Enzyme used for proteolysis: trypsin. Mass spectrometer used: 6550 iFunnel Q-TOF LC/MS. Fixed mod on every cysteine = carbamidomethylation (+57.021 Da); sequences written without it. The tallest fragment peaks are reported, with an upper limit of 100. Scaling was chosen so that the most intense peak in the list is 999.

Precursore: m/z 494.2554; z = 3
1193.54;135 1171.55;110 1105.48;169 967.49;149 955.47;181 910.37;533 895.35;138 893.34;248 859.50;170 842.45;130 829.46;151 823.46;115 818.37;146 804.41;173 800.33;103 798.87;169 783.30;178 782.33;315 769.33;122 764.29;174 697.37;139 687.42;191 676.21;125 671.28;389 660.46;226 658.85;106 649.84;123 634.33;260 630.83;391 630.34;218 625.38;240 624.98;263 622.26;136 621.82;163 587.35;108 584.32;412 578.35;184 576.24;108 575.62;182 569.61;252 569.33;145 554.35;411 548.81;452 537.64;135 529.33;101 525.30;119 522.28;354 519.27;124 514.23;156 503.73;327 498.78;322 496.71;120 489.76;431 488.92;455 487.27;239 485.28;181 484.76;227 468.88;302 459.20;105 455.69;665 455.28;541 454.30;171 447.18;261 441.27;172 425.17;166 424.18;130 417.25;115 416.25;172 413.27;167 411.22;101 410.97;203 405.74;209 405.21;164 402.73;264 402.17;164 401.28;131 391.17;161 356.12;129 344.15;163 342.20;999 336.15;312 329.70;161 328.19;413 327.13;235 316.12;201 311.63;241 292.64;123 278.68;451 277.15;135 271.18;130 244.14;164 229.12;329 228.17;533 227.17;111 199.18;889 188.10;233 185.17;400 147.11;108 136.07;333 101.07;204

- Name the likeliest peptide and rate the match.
  LLDLVQQSCNYK
Probability: 95%

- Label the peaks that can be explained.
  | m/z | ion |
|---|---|
| 147.11 | y1 |
| 671.28 | y5 |
| 336.15 | y5++ |
| 227.17 | b2 |
| 342.20 | b3 |
| 455.28 | b4 |
| 554.35 | b5 |
| 391.17 | y6-H2O++ |
| 910.37 | y7-NH3 |
| 455.69 | y7-NH3++ |
| 199.18 | a2 |
| 328.19 | DLV internal |
| 344.15 | QQS internal |
| 441.27 | LDLV internal |
| 101.07 | immonium Q |
| 136.07 | immonium Y |

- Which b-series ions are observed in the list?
  b2, b3, b4 and b5.

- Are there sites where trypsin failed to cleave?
  None.

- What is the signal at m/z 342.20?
  The peak at m/z 342.20 is assigned to b3, which represents the first 3 residues (LLD), charge 1+.